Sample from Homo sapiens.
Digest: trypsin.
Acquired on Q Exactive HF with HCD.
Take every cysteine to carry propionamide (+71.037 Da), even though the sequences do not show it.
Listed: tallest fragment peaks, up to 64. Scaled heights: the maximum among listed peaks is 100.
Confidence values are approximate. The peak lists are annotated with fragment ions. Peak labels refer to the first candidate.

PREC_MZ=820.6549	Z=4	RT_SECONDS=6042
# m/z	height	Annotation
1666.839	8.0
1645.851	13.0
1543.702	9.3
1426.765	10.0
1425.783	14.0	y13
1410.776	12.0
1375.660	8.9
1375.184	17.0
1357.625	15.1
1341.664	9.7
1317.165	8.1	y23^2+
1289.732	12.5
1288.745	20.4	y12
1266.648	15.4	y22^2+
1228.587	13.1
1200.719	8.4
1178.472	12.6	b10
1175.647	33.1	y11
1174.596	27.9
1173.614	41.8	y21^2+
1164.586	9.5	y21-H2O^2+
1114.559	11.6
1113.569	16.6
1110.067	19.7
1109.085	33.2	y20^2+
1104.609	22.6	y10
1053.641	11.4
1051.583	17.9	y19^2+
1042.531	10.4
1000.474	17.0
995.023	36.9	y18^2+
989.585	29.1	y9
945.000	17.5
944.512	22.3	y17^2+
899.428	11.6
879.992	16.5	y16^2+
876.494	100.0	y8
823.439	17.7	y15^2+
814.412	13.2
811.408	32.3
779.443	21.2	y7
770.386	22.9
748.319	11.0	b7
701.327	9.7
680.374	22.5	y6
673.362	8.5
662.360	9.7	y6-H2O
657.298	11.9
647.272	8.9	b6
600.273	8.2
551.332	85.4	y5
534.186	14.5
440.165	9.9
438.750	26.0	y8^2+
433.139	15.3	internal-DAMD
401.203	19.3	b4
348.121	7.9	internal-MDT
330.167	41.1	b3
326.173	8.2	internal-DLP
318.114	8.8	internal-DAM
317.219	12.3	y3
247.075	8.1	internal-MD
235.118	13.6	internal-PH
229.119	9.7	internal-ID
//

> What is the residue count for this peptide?
Its length is 29 residues.

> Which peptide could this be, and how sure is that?
TIDAMDTWEDLTELGYHLADLPVEPHLGK
Conf.: 0.99

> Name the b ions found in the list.
b3, b4, b6, b7 and b10.